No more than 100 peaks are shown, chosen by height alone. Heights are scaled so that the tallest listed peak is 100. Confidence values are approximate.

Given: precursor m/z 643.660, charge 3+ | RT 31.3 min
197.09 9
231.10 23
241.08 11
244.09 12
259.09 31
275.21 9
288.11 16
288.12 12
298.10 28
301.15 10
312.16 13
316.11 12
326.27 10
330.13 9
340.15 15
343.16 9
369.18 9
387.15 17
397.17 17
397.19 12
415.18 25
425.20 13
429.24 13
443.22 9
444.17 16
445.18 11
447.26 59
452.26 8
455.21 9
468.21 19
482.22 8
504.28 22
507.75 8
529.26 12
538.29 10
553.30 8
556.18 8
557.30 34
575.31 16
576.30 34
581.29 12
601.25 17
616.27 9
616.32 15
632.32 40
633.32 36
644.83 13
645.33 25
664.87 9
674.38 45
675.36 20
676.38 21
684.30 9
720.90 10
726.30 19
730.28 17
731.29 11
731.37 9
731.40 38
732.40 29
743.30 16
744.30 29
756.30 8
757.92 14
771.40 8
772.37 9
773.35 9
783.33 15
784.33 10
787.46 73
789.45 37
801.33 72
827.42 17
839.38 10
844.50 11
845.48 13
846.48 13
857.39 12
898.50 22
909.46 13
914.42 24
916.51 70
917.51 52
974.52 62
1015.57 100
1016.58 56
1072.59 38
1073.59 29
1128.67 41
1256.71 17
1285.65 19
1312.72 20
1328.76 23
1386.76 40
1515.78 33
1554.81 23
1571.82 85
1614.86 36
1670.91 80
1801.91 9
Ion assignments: 1015.57 = y9, 1571.82 = y14, 1670.91 = y15, 787.46 = y7, 801.33 = b7, 916.51 = y8, 1016.58 = y9 iso1, 917.51 = y8 iso1, 674.38 = y6, 1128.67 = y10, 557.30 = y5-H2O, 259.09 = b2, 298.10 = int. E(cam)E-H2O, 415.18 = b4, 914.42 = b8, 231.10 = a2, 1328.76 = y12, 1554.81 = y14-NH3, 898.50 = y8-H2O, 397.17 = b4-H2O, 387.15 = int. E(cam)EA, 601.25 = b5, 730.28 = b6, 575.31 = y5, 444.17 = int. GE(cam)EA, 340.15 = b3-H2O, 783.33 = b7-H2O, 757.92 = y13(2+), 429.24 = y4-NH3, 316.11 = int. E(cam)E, 244.09 = int. GE(cam), 241.08 = b2-H2O, 731.29 = b6 iso1, 784.33 = b7-H2O iso1, 343.16 = int. VGE(cam), 664.87 = y12(2+), 275.21 = y2
Proposed sequence: EEVGE(cam)EAIVELVENGKK
Conf.: low
Competing matches: EE(cam)VGEEAIVELVENGKK - very low; (cam)-EEVGEEAIVELVENGKK - very low; E(cam)EVGEEAIVELVENGKK - very low
The doubt is over which residue is modified.
Protein: Myosin-9 (Myh9, Q8VDD5); Protein positions: 48-64

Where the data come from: Derived from Mus musculus. Cell lysis, YBX1 immunoprecipitation, SDS-PAGE, in-gel reduction (DTT), alkylation (iodoacetamide) and trypsin digestion, peptide extraction with acetonitrile/formic acid; LC-MS/MS on Q Exactive HF. Recorded for this sample: material: bone marrow myeloma cells; treatment: immunoprecipitation with anti-YBX1 antibody; extract: YBX1 immunoprecipitate, in-gel trypsin digest. The protease here was trypsin. Fragment spectra were generated by CID and measured on Q Exactive HF.